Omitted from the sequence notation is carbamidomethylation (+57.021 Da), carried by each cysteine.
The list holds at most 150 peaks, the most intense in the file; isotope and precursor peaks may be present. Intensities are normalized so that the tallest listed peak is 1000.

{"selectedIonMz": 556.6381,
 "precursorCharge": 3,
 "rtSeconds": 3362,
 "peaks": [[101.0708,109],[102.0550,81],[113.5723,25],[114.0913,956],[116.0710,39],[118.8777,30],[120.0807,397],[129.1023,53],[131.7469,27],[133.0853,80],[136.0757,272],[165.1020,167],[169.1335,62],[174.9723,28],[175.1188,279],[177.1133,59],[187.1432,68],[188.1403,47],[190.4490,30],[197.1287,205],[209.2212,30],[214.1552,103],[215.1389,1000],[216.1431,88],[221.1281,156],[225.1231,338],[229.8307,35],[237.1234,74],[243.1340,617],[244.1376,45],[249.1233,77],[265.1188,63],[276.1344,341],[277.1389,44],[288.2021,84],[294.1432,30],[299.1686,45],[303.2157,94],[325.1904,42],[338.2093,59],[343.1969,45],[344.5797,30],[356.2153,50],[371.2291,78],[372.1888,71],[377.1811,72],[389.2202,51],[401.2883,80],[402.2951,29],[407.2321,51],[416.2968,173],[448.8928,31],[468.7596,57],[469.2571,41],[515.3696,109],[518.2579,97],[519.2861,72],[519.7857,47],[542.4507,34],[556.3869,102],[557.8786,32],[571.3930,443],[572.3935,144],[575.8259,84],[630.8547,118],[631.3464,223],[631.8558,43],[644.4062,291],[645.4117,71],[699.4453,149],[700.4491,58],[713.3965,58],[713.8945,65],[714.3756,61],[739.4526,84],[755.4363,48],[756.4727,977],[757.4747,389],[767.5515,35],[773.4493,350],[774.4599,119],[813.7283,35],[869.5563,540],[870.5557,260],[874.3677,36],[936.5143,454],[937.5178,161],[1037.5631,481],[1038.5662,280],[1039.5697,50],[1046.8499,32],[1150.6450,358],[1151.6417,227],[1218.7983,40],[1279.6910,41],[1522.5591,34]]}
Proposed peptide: [Acetyl]-VTFQLTYEEVLKR (99%)
Modified residues: acetylation on the N-terminus; Chemical formula: C77H122N18O23; Theoretical neutral mass: 1666.8930 Da; Mass error: -0.3 ppm; Bond coverage: 10 of 12; Measured neutral mass: 1666.892 Da; Residues whose order the peaks leave open: V1-T2, F3-Q4
Peak labels:
- y1, 175.1188
- y2, 303.2157
- y3, 416.2968
- y4, 515.3696
- y5, 644.4062
- y6, 773.4493
- y7, 936.5143
- y7++, 468.7596
- y8, 1037.5631
- y8++, 519.2861
- y9, 1150.6450
- y9++, 575.8259
- y11++, 713.3965
- b2, 243.1340
- b4, 518.2579
- b5, 631.3464
- y6-H2O, 755.4363
- y10-H2O++, 630.8547
- b2-H2O, 225.1231
- b3-H2O, 372.1888
- b6-H2O, 714.3756
- a1, 114.0913
- a2, 215.1389
- int. TF-CO, 221.1281
- int. TY-CO, 237.1234
- int. TF, 249.1233
- int. TY, 265.1188
- int. FQ, 276.1344
- int. QLT, 343.1969
- int. TFQ, 377.1811
- int. FQL, 389.2202
- imm. Q, 101.0708
- imm. E, 102.0550
- imm. F, 120.0807
- imm. Y, 136.0757
- a2 isotope, 216.1431
- b2 isotope, 244.1376
- int. FQ isotope, 277.1389
- y7++ isotope, 469.2571
- y8++ isotope, 519.7857
- y5 isotope, 645.4117
- y11++ isotope, 713.8945
- y7 isotope, 937.5178
- y8 isotope, 1038.5662
- y8 2nd isotope, 1039.5697
- y9 isotope, 1151.6417

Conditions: Organism(s): Homo sapiens. Cleavage enzyme: trypsin. Fragmentation = HCD.